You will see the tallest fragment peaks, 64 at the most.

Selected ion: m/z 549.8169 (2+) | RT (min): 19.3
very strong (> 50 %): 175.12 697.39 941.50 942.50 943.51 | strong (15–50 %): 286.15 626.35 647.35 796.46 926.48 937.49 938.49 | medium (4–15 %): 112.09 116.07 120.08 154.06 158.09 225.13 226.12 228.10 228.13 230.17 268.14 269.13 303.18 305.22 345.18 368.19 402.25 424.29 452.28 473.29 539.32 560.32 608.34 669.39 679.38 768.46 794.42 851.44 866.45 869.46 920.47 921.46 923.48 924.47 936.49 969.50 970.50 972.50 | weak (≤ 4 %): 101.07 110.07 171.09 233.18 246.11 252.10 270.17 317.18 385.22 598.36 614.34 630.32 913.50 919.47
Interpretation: (tmtpro)-FSSAVQR
Conf.: 99%
Precursor error: +3.5 ppm; Matched intensity: 40%; Protein: von Willebrand factor A domain-containing protein 8 (Vwa8, Q8CC88); Protein positions: 1643-1649; Taxon: Mus musculus; Order taken from the database: none
Annotation: 101.07 [imm Q]; 112.09 [imm R-NH3]; 120.08 [imm F]; 158.09 [y1-NH3]; 175.12 [y1]; 228.10 [int SSA-H2O]; 246.11 [int SSA]; 286.15 [y2-NH3]; 303.18 [y2]; 305.22 [whole tag]; 345.18 [int SSAV]; 385.22 [y3-NH3]; 402.25 [y3]; 424.29 [a1]; 452.28 [b1]; 473.29 [y4]; 539.32 [b2]; 560.32 [y5]; 598.36 [a3]; 608.34 [b3-H2O]; 626.35 [b3]; 630.32 [y6-NH3]; 647.35 [y6]; 669.39 [a4]; 679.38 [b4-H2O]; 697.39 [b4]; 768.46 [a5]; 796.46 [b5]

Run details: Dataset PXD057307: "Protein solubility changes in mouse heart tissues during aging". The sample comes from Mus musculus. Sample details: material: heart tissue; fraction: 40. The sample was digested using trypsin. Instrument: Q Exactive HF, HCD.